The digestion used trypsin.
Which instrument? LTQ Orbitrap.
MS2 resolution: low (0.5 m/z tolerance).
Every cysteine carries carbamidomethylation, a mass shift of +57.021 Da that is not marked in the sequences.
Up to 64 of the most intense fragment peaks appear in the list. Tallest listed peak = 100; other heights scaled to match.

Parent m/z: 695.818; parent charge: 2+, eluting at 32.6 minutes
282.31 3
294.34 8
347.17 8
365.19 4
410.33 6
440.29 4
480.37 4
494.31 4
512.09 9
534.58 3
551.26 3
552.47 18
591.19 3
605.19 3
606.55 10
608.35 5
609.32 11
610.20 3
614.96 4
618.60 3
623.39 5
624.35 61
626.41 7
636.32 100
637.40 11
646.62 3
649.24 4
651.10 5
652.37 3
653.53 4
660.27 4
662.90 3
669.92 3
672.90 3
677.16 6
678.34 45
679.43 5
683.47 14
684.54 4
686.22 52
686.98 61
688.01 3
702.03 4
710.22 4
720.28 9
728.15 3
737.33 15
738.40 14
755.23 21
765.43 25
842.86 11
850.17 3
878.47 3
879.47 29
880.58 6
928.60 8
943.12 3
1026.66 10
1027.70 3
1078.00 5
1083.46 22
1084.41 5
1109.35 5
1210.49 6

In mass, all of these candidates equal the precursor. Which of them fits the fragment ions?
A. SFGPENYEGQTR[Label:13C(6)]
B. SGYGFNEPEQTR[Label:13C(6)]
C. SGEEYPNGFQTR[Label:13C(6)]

Answer: B
Series b and y, matched ions: 5 for A, 16 for B and 10 for C.

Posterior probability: 99%
Peak identities:
282.31 y2
410.33 y3
636.32 y5
765.43 y6
879.47 y7
440.29 y7^2+
1026.66 y8
1083.46 y9
652.37 y11^2+
365.19 b4
512.09 b5
626.41 b6
755.23 b7
1109.35 b10
1210.49 b11
347.17 b4-H2O
494.31 b5-H2O
608.35 b6-H2O
609.32 b6-NH3
737.33 b7-H2O
686.98 precursor-H2O^2+
610.20 b6-NH3 iso1
637.40 y5 iso1
880.58 y7 iso1
1027.70 y8 iso1
1084.41 y9 iso1